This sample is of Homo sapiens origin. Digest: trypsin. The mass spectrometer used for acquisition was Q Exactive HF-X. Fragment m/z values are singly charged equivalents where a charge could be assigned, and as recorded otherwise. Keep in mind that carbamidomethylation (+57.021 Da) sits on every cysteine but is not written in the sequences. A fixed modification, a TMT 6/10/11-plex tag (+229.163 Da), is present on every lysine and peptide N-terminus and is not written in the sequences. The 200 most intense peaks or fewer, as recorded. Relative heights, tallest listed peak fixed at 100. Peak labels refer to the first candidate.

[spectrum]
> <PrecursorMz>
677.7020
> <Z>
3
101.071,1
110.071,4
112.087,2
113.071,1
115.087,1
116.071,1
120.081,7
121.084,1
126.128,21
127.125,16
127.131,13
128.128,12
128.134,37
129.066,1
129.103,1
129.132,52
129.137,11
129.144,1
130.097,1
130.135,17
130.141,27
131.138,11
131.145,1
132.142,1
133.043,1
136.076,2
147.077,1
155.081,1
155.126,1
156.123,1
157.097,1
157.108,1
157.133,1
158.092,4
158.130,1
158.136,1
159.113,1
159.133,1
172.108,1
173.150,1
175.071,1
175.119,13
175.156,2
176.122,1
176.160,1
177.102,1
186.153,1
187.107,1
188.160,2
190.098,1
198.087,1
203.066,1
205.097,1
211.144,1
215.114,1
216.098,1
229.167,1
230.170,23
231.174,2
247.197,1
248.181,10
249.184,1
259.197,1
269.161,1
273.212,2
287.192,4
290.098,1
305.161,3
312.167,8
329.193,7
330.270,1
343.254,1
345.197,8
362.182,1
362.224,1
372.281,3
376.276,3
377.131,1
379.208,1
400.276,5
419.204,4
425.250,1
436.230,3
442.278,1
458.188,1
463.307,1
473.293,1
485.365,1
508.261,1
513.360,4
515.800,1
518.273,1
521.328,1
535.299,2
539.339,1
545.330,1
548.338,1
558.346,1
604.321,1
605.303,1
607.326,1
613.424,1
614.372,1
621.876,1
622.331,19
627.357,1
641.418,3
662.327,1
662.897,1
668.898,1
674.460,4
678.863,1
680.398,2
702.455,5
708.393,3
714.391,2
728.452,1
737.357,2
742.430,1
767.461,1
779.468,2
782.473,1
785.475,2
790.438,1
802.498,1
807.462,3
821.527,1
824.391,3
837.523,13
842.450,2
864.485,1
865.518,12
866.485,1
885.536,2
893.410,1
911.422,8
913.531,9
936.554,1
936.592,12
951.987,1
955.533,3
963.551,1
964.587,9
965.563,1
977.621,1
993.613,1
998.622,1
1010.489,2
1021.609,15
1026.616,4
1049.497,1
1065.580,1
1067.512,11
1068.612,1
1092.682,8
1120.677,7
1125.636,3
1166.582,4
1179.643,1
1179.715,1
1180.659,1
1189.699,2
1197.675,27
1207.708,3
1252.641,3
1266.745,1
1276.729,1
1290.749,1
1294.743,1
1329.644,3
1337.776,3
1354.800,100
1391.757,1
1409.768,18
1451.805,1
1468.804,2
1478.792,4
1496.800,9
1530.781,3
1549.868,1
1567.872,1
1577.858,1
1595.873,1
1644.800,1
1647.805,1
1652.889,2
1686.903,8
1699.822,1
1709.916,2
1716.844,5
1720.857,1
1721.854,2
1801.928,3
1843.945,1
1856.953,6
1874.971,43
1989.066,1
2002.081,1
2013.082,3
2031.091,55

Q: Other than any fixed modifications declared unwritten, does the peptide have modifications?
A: Nope.

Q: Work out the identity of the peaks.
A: 112.087 = immonium R-NH3, 120.081 = immonium F, 121.084 = immonium F M+1, 126.128 = reporter, 127.125 = reporter, 127.131 = reporter, 128.128 = reporter, 128.134 = reporter, 129.132 = reporter, 129.137 = reporter, 129.144 = reporter, 130.135 = reporter, 130.141 = reporter, 131.138 = reporter, 131.145 = reporter, 132.142 = reporter M+1, 136.076 = immonium Y, 157.108 = y1-H2O, 158.092 = y1-NH3, 175.119 = y1, 176.122 = y1 M+1, 230.170 = cleaved tag, 231.174 = cleaved tag M+1, 290.098 = internal-SSD, 305.161 = y2-NH3, 345.197 = b1, 362.182 = y3-NH3, 377.131 = internal-SSDS, 379.208 = y3, 419.204 = y4-NH3, 436.230 = y4, 518.273 = y5-NH3, 535.299 = y5, 604.321 = y6-H2O, 605.303 = y6-NH3, 622.331 = y6, 674.460 = a2, 702.455 = b2, 737.357 = y7, 824.391 = y8, 837.523 = a3, 865.518 = b3, 893.410 = y9-H2O, 911.422 = y9, 936.592 = a4, 964.587 = b4, 993.613 = a5, 1010.489 = y10, 1021.609 = b5, 1049.497 = y11-H2O, 1067.512 = y11, 1092.682 = a6, 1120.677 = b6, 1166.582 = y12, 1179.715 = a7, 1189.699 = b7-H2O, 1207.708 = b7, 1266.745 = a8, 1276.729 = b8-H2O, 1294.743 = b8, 1329.644 = y13, 1391.757 = b9-H2O, 1409.768 = b9, 1468.804 = a10, 1478.792 = b10-H2O, 1496.800 = b10, 1567.872 = a11, 1577.858 = b11-H2O, 1595.873 = b11, 1652.889 = b12, 1686.903 = y14, 1709.916 = b13, 2031.091 = precursor

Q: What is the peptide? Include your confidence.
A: DKYVGVSSDSVGGFR [very strong]

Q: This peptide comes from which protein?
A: Clathrin interactor 1 (CLINT1, Q14677), residues 157 to 171.